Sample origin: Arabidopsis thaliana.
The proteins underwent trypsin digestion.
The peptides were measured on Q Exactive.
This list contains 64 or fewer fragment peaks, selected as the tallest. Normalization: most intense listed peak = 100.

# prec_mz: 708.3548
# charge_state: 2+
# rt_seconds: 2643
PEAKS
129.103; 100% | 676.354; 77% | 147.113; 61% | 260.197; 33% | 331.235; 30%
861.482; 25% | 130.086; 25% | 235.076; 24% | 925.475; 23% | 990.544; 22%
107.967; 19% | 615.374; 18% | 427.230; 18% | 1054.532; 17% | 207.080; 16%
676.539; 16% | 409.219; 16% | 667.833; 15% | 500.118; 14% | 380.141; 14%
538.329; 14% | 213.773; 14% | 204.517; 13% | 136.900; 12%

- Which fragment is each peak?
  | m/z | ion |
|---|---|
| 147.113 | y_1 +K |
| 260.197 | y_2 +L |
| 331.235 | y_3 +A |
| 615.374 | y_6 +ANV |
| 925.475 | y_8 +YM(ox) |
| 235.076 | b_2 +M(ox)S |
| 129.103 | y_1-H2O |
| 130.086 | y_1-NH3 |
| 861.482 | y_8-CH4SO |
| 427.230 | b_4-CH4SO |
| 207.080 | a_2 |
| 676.354 | parent-CH4SO++ |

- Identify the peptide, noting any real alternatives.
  {"M(ox)SKQYM(ox)ANVALK": "99%"}

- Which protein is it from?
  Protein argonaute 1 (AGO1, O04379), residues 715 to 726 (shared; other genes: 2).

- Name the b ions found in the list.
  b2.

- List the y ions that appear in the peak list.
  y1, y2, y3, y6 and y8.